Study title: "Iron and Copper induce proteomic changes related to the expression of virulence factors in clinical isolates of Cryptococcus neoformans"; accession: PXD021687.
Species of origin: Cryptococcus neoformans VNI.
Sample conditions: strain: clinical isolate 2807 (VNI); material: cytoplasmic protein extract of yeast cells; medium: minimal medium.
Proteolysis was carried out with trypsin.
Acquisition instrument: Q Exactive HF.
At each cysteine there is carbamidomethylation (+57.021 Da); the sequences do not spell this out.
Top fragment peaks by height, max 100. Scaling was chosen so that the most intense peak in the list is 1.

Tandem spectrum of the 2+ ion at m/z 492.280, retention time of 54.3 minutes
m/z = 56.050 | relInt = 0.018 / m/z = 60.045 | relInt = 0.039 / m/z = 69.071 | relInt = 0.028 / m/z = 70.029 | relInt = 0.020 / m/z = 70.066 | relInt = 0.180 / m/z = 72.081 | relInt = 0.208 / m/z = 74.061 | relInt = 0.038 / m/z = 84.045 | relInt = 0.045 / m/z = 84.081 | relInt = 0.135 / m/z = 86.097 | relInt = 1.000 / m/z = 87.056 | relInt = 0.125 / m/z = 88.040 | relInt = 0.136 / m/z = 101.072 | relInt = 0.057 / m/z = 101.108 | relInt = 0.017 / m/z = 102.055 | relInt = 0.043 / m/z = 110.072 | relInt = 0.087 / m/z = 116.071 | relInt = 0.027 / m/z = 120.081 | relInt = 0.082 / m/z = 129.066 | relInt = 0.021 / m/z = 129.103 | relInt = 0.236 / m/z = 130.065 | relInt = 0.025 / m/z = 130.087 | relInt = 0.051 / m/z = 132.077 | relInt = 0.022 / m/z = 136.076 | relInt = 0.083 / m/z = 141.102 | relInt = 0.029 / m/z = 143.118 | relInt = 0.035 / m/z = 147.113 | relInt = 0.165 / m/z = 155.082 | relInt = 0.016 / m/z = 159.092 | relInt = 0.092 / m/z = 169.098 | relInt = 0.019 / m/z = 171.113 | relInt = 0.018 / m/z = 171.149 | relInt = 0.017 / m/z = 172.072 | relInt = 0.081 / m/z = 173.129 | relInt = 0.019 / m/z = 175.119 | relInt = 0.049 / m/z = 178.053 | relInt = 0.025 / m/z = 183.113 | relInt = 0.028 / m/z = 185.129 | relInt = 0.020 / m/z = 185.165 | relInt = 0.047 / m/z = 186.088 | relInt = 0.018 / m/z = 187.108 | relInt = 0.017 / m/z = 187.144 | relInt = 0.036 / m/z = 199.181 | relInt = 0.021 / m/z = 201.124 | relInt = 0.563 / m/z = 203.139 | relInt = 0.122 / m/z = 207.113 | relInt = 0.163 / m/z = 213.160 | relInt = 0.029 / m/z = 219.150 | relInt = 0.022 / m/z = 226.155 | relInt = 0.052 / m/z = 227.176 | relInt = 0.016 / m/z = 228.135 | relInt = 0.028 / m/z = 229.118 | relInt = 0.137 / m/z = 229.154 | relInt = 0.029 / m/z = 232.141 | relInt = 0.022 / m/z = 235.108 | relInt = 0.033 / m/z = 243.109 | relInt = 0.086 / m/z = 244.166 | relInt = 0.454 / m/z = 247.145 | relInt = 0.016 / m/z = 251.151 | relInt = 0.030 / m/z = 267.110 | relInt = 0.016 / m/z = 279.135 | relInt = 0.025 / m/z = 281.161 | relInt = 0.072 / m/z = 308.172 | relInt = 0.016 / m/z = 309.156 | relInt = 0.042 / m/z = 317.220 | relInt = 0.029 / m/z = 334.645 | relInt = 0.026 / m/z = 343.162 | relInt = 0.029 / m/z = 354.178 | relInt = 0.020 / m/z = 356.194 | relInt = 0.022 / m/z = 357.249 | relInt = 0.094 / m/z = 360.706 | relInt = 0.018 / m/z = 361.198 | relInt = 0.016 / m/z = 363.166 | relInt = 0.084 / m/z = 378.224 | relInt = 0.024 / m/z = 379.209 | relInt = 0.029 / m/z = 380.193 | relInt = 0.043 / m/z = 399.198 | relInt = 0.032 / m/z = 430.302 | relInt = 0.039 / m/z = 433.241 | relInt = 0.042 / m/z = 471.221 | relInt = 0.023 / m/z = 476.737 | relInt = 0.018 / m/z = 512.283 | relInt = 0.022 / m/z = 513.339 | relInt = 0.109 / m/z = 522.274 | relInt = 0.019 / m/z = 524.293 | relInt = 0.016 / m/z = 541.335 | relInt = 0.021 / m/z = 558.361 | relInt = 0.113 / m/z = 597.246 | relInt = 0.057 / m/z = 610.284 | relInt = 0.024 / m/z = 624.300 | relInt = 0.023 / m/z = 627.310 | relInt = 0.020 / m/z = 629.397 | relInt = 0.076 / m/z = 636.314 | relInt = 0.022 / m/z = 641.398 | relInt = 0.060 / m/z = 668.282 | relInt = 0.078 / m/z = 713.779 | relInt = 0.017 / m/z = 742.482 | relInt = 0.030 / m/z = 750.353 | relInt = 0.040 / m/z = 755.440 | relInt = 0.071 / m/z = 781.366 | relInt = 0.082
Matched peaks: 147.113 y1 +K, 244.166 y2 +P, 357.249 y3 +I, 513.339 y5 +GV, 641.398 y6 +Q, 755.440 y7 +N, 378.224 y7++, 229.118 b2 +DL, 343.162 b3 +N, 471.221 b4 +Q, 627.310 b6 +GV, 129.103 y1-H2O, 130.087 y1-NH3, 226.155 y2-H2O, 610.284 b6-NH3, 88.040 a1, 201.124 a2, 185.165 int VI-CO, 186.088 int QG, 213.160 int VI, 228.135 int LN, 243.109 int NQ, 356.194 int LNQ, 399.198 int NQGV, 70.066 P immonium, 72.081 V immonium, 84.045 Q-NH3 immonium, 84.081 K-NH3 immonium, 86.097 L/I immonium, 87.056 N immonium, 101.072 Q immonium, 101.108 K immonium
Candidates, best first:
1. DLNQGVIPK	99%
Modified residues: none
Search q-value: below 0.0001
Taxon: Cryptococcus neoformans
Precursor neutral mass: 982.545 Da
Order not fixed by the main ion series: D1-L2, G5-V6